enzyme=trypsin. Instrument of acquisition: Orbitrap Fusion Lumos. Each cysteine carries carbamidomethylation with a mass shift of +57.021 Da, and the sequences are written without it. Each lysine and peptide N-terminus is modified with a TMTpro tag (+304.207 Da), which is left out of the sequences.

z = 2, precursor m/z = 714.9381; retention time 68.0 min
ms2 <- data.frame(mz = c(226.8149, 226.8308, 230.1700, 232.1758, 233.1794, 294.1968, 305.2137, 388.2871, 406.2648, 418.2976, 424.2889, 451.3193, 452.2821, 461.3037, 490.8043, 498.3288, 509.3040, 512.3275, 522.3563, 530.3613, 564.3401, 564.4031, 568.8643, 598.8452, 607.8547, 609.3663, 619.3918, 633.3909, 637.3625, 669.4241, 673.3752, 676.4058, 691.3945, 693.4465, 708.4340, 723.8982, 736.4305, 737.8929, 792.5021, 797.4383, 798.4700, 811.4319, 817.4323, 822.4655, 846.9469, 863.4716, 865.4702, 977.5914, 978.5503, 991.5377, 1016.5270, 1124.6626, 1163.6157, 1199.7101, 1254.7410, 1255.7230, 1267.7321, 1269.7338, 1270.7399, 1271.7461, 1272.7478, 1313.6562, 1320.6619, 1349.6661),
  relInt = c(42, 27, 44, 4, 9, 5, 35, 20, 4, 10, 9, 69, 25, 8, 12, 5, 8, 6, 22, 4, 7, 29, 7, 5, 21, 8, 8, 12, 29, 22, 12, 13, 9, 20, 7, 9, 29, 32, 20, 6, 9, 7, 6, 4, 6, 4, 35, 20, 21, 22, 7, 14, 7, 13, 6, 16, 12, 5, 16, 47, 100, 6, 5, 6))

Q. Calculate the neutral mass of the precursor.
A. 1427.862 Da, i.e. (m/z − 1.00728) × 2.

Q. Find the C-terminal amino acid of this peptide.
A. K (lysine).

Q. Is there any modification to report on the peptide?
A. No reportable modification.

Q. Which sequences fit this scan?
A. FGQVELK - 0.99

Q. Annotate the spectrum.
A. 305.2137 -> intact tag, 424.2889 -> a1+, 451.3193 -> y1+, 452.2821 -> b1+, 509.3040 -> b2+, 564.4031 -> y2+, 609.3663 -> a3+, 637.3625 -> b3+, 693.4465 -> y3+, 708.4340 -> a4+, 736.4305 -> b4+, 865.4702 -> b5+, 977.5914 -> y6+, 978.5503 -> b6+

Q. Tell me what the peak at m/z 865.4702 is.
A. m/z 865.4702 is b5+: the first 5 residues (FGQVE), charge 1+.

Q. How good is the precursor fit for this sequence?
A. -1.2 ppm, based on a calculated m/z of 714.9389.

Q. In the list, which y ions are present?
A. y1, y2, y3 and y6.